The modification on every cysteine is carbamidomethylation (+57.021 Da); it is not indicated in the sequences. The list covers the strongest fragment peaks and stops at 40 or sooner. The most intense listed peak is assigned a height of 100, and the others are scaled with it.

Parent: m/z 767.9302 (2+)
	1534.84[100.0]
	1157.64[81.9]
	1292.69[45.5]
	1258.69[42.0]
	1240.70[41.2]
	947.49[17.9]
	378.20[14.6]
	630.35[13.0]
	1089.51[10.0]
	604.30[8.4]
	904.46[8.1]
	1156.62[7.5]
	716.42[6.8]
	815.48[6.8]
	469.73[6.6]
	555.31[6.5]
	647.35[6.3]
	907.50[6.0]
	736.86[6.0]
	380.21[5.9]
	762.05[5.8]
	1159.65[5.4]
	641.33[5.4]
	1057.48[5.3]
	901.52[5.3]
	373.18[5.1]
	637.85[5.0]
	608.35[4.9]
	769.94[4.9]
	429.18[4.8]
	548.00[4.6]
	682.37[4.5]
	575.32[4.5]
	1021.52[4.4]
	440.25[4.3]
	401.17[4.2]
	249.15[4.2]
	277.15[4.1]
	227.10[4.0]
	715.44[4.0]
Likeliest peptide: YLTPLNIETNKTK
Probability correct: 90%
Modified residues: none
Cleavages seen: 4 of 12
Protein's organism: Flavobacterium johnsoniae
Precursor neutral mass: 1533.846 Da
Order not fixed by the main ion series: Y1-L2, P4-L5, N6-I7, E8-K13
Identified fragments: 947.49: y8+ | 1157.64: y10+ | 1258.69: y11+ | 277.15: b2+ | 378.20: b3+ | 815.48: b7+ | 1240.70: y11-H2O+ | 1534.84: p+

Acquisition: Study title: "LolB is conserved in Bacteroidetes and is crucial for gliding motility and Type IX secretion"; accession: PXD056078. The analysed material came from Flavobacterium johnsoniae. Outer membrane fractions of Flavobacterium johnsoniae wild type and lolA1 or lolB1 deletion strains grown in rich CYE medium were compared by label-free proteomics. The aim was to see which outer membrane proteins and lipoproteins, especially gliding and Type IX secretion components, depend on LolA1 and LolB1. Proteolytic enzyme: trypsin. Instrument used: timsTOF Pro.